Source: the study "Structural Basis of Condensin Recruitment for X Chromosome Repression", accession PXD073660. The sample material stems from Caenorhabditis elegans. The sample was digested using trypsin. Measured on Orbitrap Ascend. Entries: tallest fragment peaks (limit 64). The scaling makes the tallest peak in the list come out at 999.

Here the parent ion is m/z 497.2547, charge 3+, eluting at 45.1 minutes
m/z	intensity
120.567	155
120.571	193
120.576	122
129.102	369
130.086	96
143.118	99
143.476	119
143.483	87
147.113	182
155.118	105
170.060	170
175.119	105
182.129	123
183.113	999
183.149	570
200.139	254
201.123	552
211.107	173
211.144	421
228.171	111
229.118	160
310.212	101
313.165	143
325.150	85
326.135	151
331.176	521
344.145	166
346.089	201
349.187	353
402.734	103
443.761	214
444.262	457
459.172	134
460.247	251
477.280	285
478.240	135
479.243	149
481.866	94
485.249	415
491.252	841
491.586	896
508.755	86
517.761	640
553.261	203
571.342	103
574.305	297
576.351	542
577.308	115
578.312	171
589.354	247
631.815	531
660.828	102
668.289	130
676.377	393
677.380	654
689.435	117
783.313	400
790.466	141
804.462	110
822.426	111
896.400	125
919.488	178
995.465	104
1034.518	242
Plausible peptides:
1) QVDLDDDIVKW(+15.99)K (confidence 0.90)
Mods: oxidation on W11 | Molecular formula: C66H104N16O23 | Monoisotopic mass: 1488.7460 Da | Precursor error: -2.5 ppm | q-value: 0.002 | Protein match: Condensin complex subunit 1 (dpy-28, Q9U2M1) | Protein's organism: Caenorhabditis elegans
Peak identities: {"147.113": "y1", "349.187": "y2", "477.280": "y3", "576.351": "y4", "689.435": "y5", "804.462": "y6", "402.734": "y6^2", "919.488": "y7", "460.247": "y7^2", "1034.518": "y8", "517.761": "y8^2", "574.305": "y9^2", "631.815": "y10^2", "129.102": "y1-H2O", "130.086": "y1-NH3", "331.176": "y2-H2O", "508.755": "y8-H2O^2", "211.107": "b2-NH3", "325.150": "b3-H2O", "326.135": "b3-NH3", "553.261": "b5-H2O", "668.289": "b6-H2O", "783.313": "b7-H2O", "896.400": "b8-H2O", "995.465": "b9-H2O", "200.139": "a2", "491.252": "precursor-H2O^3", "201.123": "internal DL-CO", "228.171": "internal VK", "229.118": "internal DL", "344.145": "internal DLD", "346.089": "internal DDD", "459.172": "internal DLDD", "491.586": "precursor-H2O^3 isotope"}